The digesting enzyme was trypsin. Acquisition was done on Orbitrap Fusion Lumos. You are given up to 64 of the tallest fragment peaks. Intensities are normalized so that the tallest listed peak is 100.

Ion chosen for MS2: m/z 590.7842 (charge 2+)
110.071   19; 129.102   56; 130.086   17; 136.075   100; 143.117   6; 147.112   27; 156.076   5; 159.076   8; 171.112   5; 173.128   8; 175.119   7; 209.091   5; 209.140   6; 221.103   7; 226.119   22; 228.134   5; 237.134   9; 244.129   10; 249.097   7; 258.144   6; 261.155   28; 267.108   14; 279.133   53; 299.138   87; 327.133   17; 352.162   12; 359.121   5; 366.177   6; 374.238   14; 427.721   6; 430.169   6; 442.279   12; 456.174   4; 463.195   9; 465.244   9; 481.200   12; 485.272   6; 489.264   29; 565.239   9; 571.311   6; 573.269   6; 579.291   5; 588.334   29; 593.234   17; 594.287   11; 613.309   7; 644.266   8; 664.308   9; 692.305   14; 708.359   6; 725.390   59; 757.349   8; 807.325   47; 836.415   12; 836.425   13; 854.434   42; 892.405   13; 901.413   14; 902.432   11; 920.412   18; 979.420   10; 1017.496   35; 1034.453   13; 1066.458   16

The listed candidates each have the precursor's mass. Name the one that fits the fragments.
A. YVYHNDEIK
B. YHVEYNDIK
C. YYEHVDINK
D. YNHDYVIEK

The peptide is YYEHVDINK (C). Looking at matched b and y ions, we get 3 for A, 5 for B, 16 for C and 3 for D.

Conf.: almost certain
Fragment assignments: immonium Y 136.075 | a2 299.138 | y6 725.390 | y1-H2O 129.102 | b6 807.325 | y7 854.434 | y8 1017.496 | y5 588.334 | y4 489.264 | y2 261.155 | y1 147.112 | immonium H 110.071 | b7 920.412 | b2 327.133 | b4 593.234 | y1-NH3 130.086 | internal EH 267.108 | b5 692.305 | y3 374.238 | y7-H2O 836.425 | b8 1034.453 | internal HVD 352.162 | internal EHVD 481.200 | y2-NH3 244.129 | a5 664.308 | internal HVDI 465.244 | internal HV 237.134 | a4 565.239 | internal EH-H2O 249.097 | internal HV-CO 209.140 | y7++ 427.721 | internal EHV 366.177 | y5-NH3 571.311 | y6-NH3 708.359 | internal YEH 430.169 | internal IN 228.134 | b3 456.174